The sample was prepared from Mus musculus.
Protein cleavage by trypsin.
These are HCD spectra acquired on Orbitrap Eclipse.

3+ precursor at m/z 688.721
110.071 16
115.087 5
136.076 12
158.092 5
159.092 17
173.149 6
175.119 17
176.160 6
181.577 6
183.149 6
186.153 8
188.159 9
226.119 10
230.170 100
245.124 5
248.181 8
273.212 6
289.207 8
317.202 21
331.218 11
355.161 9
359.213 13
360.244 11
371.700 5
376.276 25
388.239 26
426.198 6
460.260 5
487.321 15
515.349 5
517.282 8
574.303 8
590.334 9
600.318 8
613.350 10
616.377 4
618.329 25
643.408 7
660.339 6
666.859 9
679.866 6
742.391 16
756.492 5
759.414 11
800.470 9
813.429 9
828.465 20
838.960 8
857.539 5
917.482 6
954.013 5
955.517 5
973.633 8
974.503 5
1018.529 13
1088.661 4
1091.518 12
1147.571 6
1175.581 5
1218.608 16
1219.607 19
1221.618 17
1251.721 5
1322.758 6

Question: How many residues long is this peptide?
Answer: 14 residues.

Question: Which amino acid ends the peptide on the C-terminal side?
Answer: The residue is lysine (K).

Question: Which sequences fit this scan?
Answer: (tmt)-SAPQEAYDVTLQRK(tmt)
Match confidence: 0.99

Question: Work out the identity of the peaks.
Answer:
m/z 136.076: immonium Y
m/z 230.170: cleaved tag
m/z 289.207: a1
m/z 317.202: b1
m/z 355.161: internal PQE
m/z 360.244: a2
m/z 376.276: y1
m/z 388.239: b2
m/z 426.198: internal APQE
m/z 487.321: y6 2+
m/z 515.349: y2-NH3
m/z 613.350: b4
m/z 643.408: y3-NH3
m/z 742.391: b5
m/z 756.492: y4-NH3
m/z 813.429: b6
m/z 838.960: y12 2+
m/z 857.539: y5-NH3
m/z 973.633: y6
m/z 1088.661: y7
m/z 1091.518: b8
m/z 1251.721: y8
m/z 1322.758: y9
Likely interfering peptide: (tmt)-ETGTPIWTSR (2+), giving y1 175.119, b2 460.260, b3 517.282, b4 618.329, y6 759.414, b6 828.465, y8 917.482, y9 1018.529